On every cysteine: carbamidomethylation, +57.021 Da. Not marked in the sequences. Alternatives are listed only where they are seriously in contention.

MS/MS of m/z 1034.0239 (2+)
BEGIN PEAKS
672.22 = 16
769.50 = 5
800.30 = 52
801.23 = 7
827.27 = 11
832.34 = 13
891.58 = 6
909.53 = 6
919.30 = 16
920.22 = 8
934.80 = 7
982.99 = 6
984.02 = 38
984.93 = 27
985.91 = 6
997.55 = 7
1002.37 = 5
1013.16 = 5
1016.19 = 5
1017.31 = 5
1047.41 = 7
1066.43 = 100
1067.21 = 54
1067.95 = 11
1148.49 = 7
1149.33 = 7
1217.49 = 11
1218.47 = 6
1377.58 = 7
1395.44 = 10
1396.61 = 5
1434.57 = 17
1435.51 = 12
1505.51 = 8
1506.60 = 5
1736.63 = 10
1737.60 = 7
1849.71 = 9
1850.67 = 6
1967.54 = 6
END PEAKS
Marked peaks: 832.34 (y7) | 919.30 (y8 +S) | 1047.41 (y9 +Q) | 1217.49 (y11 +GL) | 1434.57 (y13 +GC) | 1505.51 (y14 +A) | 891.58 (y16++ +YL) | 934.80 (y17++ +S) | 984.02 (y18++ +V) | 1148.49 (b11) | 1395.44 (b13 +SC) | 1736.63 (b16 +PML) | 1849.71 (b17 +L) | 1002.37 (b10-H2O) | 672.22 (y6 or b7-H2O) | 920.22 (y8 iso1) | 1149.33 (b11 iso1) | 1396.61 (b13 iso1) | 1435.51 (y13 iso1) | 1506.60 (y14 iso1) | 1737.60 (b16 iso1)
Peptide: VVSYLAGCGLQSCPMLLAK
Est. probability: 99%
Chemical formula: C90H151N23O26S3; Calculated mass: 2066.0363 Da; Error: -1.5 ppm; Bonds covered: 12 of 18; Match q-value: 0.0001; Observed mass: 2066.033 Da; Order not fixed by the main ion series: Y4-L5, G7-C8, G9-L10, P14-L16, A18-K19

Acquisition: Peptides were generated by digestion with trypsin. Fragmentation technique: CID. Fragment m/z values are accurate only to about 0.5.